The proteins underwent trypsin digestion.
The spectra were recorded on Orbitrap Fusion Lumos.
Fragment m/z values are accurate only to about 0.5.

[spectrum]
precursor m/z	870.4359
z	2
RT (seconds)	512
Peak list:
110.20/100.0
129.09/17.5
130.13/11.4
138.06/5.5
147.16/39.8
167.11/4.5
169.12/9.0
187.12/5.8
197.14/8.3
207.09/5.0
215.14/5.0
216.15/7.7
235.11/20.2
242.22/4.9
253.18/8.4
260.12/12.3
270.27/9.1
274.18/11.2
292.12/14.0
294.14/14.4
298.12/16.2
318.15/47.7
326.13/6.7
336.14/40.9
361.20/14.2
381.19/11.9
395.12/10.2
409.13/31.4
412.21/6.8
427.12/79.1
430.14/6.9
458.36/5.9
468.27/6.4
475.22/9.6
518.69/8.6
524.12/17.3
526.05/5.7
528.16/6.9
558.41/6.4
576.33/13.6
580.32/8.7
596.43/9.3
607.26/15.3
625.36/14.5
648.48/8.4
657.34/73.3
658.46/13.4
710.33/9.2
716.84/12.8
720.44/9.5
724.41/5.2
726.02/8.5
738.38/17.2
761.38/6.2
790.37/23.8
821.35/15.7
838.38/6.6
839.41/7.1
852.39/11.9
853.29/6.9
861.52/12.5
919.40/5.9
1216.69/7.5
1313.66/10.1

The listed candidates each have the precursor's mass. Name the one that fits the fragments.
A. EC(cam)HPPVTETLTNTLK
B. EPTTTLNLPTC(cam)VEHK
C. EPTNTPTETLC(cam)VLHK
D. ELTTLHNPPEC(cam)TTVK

Candidate A.

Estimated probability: 99%
Peak labels:
immonium H 110.20
b3 427.12
y12^2+ 657.34
y1 147.16
b3-H2O 409.13
y7 790.37
y1-H2O 129.09
b4 524.12
b7 821.35
y3 361.20
y5 576.33
y13-H2O^2+ 716.84
prec-H2O^2+ 861.52
y2 260.12
y12 1313.66
y4 475.22
b6 720.44
y13^2+ 726.02
y12-H2O^2+ 648.48
y11 1216.69
y5-H2O 558.41
y4-NH3 458.36
y8 919.40
y2-H2O 242.22